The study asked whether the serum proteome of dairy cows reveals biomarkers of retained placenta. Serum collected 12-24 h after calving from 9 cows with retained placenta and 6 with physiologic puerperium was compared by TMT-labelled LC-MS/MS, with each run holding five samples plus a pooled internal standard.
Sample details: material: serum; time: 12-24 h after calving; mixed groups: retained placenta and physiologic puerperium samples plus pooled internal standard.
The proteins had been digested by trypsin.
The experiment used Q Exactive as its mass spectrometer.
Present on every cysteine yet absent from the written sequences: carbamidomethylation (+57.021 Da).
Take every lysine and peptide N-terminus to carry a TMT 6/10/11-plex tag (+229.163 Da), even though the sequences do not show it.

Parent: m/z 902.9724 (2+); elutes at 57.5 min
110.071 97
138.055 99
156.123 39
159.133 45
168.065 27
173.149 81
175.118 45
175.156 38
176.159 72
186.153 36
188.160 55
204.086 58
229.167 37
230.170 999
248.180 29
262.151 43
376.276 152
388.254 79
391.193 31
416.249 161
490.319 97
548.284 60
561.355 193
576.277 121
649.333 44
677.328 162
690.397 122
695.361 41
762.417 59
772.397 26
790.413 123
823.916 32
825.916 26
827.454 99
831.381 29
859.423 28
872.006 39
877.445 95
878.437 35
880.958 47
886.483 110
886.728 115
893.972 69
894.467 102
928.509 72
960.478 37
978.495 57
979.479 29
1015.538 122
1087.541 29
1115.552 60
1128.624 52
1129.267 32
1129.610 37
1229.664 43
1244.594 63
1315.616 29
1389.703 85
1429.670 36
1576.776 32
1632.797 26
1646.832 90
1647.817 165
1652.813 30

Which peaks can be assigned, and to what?
y(1) (376.276); y(2) (490.319); y(3) (561.355); y(4) (690.397); y(5) (827.454); y(6) (928.509); y(7) (1015.538); y(8) (1128.624); y(9) (1229.664); y(10) (1389.703); y(10)^2 (695.361); b(1) (416.249); b(2) (576.277); b(3) (677.328); b(4) (790.413); b(5) (877.445); b(6) (978.495); b(7) (1115.552); b(8) (1244.594); b(9) (1315.616); b(10) (1429.670); b(4)-H2O (772.397); b(5)-H2O (859.423); b(6)-H2O (960.478); a(1) (388.254); a(2) (548.284); a(3) (649.333); a(4) (762.417); parent-H2O^2 (893.972); parent-NH3^2 (894.467); imm H (110.071); tag ion (230.170)

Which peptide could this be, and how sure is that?
WCTISTHEANK, 99%